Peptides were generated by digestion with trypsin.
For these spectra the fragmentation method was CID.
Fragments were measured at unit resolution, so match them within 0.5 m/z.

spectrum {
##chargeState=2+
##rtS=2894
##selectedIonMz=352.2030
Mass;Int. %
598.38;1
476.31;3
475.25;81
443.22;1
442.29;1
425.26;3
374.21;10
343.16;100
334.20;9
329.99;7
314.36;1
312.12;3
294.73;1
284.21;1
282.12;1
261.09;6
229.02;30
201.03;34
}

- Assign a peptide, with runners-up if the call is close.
  DLTLGGK, probability 98%

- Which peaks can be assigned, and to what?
  201.03 a2, 229.02 b2, 261.09 y3, 312.12 b3-H2O, 329.99 b3, 343.16 parent-H2O(2+), 374.21 y4, 425.26 b4-H2O, 443.22 b4, 475.25 y5, 476.31 y5 13C

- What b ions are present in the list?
  b2, b3 and b4.

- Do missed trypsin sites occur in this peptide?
  No site was missed.

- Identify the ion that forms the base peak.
  The ion parent-H2O(2+) accounts for m/z 343.16: the whole peptide after loss of water.

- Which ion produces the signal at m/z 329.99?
  m/z 329.99 = b3; the first 3 residues (DLT), charge 1+.